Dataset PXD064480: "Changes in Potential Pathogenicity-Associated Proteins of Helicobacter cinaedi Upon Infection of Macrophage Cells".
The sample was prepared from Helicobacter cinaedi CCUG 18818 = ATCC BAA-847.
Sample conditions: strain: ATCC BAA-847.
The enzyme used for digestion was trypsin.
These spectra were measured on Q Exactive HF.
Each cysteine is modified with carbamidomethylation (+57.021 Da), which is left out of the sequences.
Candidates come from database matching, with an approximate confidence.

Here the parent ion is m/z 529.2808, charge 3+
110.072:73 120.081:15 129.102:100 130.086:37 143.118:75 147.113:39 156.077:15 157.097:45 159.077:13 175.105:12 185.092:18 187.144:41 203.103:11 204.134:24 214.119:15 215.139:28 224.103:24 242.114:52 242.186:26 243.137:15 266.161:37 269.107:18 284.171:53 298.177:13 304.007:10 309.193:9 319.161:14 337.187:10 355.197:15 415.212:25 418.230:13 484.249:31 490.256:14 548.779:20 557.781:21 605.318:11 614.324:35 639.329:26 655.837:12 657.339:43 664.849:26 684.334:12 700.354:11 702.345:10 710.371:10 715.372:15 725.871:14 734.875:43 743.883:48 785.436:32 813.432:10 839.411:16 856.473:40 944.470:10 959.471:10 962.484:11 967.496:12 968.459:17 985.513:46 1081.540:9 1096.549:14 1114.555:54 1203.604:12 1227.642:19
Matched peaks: y1 +K = 147.113 | y2 +H = 284.171 | y3 +M = 415.212 | y5 +EI = 657.339 | y6 +K = 785.436 | y7 +A = 856.473 | y8 +E = 985.513 | y9 +E = 1114.555 | y9²⁺ = 557.781 | y10 +L = 1227.642 | y10²⁺ = 614.324 | y11²⁺ +T = 664.849 | y12²⁺ +T = 715.372 | y13²⁺ +G = 743.883 | b2 +VG = 157.097 | y1-NH3 = 130.086 | y2-H2O = 266.161 | y5-H2O = 639.329 | y8-H2O = 967.496 | y9-H2O = 1096.549 | y9-H2O²⁺ = 548.779 | y10-H2O²⁺ = 605.318 | y11-H2O²⁺ = 655.837 | y13-H2O²⁺ = 734.875 | a2 = 129.102 | internal GT = 159.077 | internal TT-H2O = 185.092 | internal TL-CO = 187.144 | internal TT = 203.103 | internal TL = 215.139 | internal LE = 243.137 | internal MH = 269.107 | immonium H = 110.072
Hits:
* VGTTLEEAKEIMHK (very high)
Mods: none
Mass error: +1.5 ppm
Explained intensity: 66%
Backbone bonds with an ion: 12 of 13
Protein match: Inosine-5'-monophosphate dehydrogenase (guaB, A0AAI8ML05)
Residues: 162-175
Taxon: Helicobacter cinaedi
Neutral mass: 1584.821 Da
Residues whose order the peaks leave open: E10-I11